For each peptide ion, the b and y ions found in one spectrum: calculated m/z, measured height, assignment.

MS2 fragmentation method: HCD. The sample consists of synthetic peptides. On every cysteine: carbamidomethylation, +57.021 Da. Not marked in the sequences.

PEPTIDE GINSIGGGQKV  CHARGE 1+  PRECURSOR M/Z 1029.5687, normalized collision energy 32
171.113=8 (b2)
246.181=34 (y2)
285.156=17 (b3)
372.188=42 (b4)
431.261=17 (y4)
485.272=9 (b5)
488.283=31 (y5)
542.293=5 (b6)
545.304=100 (y6)
656.336=8 (b8)
658.388=28 (y7)
745.420=21 (y8)
784.395=7 (b9)
859.463=31 (y9)
912.490=7 (b10)

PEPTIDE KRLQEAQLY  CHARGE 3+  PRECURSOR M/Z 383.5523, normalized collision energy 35
182.081=100 (y1)
199.647=1 (b3(2+))
263.677=5 (b4(2+))
285.203=4 (b2)
295.165=5 (y2)
328.198=9 (b5(2+))
363.716=27 (b6(2+))
398.287=1 (b3)
427.746=15 (b7(2+))
484.288=1 (b8(2+))
526.346=7 (b4)
655.389=9 (b5)
726.426=12 (b6)
854.484=13 (b7)

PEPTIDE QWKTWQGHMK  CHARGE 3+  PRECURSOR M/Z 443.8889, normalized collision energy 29
147.113=67 (y1)
222.124=4 (b3(2+))
236.620=3 (y4(2+))
278.153=45 (y2)
415.212=19 (y3)
472.234=100 (y4)
508.261=34 (y8(2+))
544.288=29 (b4)
592.277=39 (b9(2+))
600.292=56 (y5)
601.300=22 (y9(2+))
730.367=15 (b5)
786.372=18 (y6)
887.419=28 (y7)

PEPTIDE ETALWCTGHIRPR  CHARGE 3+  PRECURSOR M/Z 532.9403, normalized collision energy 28
175.119=1 (y1)
231.098=3 (b2)
271.182=1 (y4(2+))
302.135=5 (b3)
368.222=3 (y6(2+))
415.219=1 (b4)
418.746=10 (y7(2+))
498.761=54 (y8(2+))
591.801=100 (y9(2+))
648.343=27 (y10(2+))
683.862=36 (y11(2+))
734.385=4 (y12(2+))